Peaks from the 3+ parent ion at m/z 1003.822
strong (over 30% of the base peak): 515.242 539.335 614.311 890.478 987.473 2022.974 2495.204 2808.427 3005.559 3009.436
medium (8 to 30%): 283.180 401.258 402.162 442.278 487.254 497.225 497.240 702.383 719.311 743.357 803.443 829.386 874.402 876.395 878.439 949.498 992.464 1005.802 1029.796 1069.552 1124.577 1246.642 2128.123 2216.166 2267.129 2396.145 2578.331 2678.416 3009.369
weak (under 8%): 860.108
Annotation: nothing assigned
Best match: unknown

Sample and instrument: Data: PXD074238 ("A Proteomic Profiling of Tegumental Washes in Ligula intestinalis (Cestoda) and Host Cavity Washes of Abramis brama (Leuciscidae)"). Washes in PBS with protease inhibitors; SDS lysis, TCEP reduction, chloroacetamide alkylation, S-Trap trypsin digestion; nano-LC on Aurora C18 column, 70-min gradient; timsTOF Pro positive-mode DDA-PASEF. The enzyme used for digestion was trypsin. Which instrument? timsTOF Pro.